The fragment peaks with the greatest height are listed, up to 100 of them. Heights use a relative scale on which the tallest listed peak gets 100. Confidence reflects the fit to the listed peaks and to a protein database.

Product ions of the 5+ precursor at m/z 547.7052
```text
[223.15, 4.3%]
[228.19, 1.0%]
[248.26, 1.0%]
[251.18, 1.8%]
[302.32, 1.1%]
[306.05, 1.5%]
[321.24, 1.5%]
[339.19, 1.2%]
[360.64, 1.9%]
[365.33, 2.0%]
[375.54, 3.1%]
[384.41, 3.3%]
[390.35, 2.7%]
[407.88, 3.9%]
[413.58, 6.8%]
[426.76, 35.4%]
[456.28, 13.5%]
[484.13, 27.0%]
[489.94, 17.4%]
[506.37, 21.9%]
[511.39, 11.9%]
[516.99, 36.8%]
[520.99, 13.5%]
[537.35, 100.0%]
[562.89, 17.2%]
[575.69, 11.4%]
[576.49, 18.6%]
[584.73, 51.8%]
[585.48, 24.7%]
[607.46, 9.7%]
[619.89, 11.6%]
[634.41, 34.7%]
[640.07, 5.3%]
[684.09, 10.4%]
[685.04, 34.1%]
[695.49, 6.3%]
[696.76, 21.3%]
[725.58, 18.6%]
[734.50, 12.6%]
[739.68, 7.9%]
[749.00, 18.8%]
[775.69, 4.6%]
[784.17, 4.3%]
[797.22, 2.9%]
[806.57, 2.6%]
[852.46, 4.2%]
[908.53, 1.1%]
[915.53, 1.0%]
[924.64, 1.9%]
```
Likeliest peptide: K[Label:2H(4)]HFGEFFNLNQTVQSTIEDIK[Label:2H(4)]VK[Label:2H(4)] 99%
Elemental formula: C124H180[2H]12N32O37
Calculated monoisotopic mass: 2733.4879 Da
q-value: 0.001
From protein: Interferon-induced GTP-binding protein Mx2 (MX2, P20592)
Taxon: Homo sapiens
Precursor neutral mass: 2733.490 Da
Order taken from the database: K1-N8, S15-T16, I17-K23
Assignments:
y10^2 584.73
y7^2 426.76
y11^2 634.41
y12^2 685.04
b8^2 506.37
y13^2 749.00
b12-H2O^2 725.58
b12^3 489.94
b9^2 562.89
y9^2 520.99
b4-H2O or b11^3 456.28
b12^2 734.50
b10^2 619.89
y15^3 575.69
b11^2 684.09
b13^2 784.17
y7 852.46

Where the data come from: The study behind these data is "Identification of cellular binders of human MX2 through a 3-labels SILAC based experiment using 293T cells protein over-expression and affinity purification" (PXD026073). The sample is from Homo sapiens. Sample conditions: strain: 293T; material: cell lysate; extract: streptavidin affinity purification. Digestion of the proteins employed trypsin. MS instrument: LTQ Orbitrap Velos. Expect fragment mass errors of up to 0.5 m/z.